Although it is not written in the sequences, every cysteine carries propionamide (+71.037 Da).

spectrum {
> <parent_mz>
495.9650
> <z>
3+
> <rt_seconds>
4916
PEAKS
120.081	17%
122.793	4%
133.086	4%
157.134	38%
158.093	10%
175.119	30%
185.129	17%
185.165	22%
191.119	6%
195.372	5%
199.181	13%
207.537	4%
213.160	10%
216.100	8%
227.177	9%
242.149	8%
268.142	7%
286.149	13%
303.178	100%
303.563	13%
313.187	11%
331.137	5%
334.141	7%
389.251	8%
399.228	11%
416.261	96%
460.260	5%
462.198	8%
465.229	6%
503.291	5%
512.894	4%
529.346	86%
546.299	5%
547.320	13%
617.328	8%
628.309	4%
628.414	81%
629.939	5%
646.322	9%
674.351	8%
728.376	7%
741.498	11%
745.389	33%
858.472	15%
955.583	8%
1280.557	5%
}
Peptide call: ALQFADVIVLLGAR
Confidence: 99%
Runners-up: nothing close
Modifications: none
Calculated mass: 1484.8715 Da
Mass error: +1.1 ppm
From protein: 2-hydroxyacyl-CoA lyase 1 (HACL1, F1MVP8)
Position in protein: 272-285
Taxon: Bos taurus
Measured neutral mass: 1484.873 Da
Order taken from the database: A1-L2, A5-D6, G12-A13
Ion assignments:
  120.081 Imm-F
  157.134 a2
  158.093 y1-NH3
  175.119 y1
  185.129 b2
  185.165 int. VI-CO
  199.181 int. LL-CO
  213.160 int. VI
  227.177 int. LL
  242.149 int. LQ
  286.149 y3-NH3
  303.178 y3
  313.187 b3
  334.141 int. FAD
  416.261 y4
  460.260 b4
  462.198 int. QFAD
  529.346 y5
  628.309 b6-H2O
  628.414 y6
  646.322 b6
  741.498 y7
  745.389 b7
  858.472 b8

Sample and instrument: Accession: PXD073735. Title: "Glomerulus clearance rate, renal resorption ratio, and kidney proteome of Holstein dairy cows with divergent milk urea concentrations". Sampled organism(s): Bos taurus. Sample details: strain: German Holstein; material: kidney cortex and medulla; medium: total mixed ration, 15% crude protein. Digestion of the proteins employed trypsin. MS used: Q Exactive HF.